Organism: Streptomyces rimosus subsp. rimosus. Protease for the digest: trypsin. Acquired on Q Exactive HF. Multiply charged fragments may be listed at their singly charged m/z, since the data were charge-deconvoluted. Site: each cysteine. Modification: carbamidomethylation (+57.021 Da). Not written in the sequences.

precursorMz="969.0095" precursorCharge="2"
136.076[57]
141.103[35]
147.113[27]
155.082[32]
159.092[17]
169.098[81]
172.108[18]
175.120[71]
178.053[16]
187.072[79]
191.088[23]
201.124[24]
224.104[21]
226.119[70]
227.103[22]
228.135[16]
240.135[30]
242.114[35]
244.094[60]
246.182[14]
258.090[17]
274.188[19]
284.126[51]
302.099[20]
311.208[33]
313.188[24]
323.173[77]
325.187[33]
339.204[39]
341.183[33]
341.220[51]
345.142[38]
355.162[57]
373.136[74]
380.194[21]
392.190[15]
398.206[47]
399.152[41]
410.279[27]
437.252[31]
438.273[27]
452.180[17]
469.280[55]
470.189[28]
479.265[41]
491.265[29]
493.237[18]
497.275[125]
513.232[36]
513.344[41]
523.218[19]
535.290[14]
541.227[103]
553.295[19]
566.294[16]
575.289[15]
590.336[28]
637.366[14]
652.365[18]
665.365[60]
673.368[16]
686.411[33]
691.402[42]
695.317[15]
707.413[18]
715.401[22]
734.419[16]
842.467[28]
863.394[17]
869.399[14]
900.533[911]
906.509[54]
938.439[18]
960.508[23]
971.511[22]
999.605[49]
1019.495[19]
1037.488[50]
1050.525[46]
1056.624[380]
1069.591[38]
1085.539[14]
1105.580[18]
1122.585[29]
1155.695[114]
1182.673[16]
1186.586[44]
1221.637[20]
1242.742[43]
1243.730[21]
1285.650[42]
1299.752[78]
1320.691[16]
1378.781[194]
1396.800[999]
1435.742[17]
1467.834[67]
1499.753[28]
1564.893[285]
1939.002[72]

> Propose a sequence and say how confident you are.
ADGEPAPGSVGVPLPGVYVR
Reliability: high

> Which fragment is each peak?
1396.800 is y14 | 900.533 is y8 | 1056.624 is y10 | 1564.893 is y16 | 1378.781 is y14-H2O | 497.275 is int. PGSVGV | 1155.695 is y11 | 541.227 is b6 | 169.098 is int. PA | 187.072 is b2 | 1299.752 is y13 | 323.173 is int. PAPG | 373.136 is b4 | 175.120 is y1 | 226.119 is int. APG | 1467.834 is y15 | 244.094 is b3 | 355.162 is int. GEPA | 136.076 is imm Y | 284.126 is int. GEP | 1037.488 is b12 | 999.605 is y9 | 398.206 is int. PGSVG | 399.152 is int. DGEP | 345.142 is a4 | 513.232 is a6 | 141.103 is int. PA-CO | 242.114 is int. PGS | 341.183 is int. PGSV | 155.082 is int. PG | 437.252 is y3 | 470.189 is b5 | 960.508 is p-NH3^2 | 227.103 is int. EP | 224.104 is int. PGS-H2O | 302.099 is int. DGE | 274.188 is y2 | 1019.495 is b12-H2O | 523.218 is b6-H2O | 863.394 is b10-H2O | 452.180 is b5-H2O | 734.419 is y15^2 | 673.368 is y6-NH3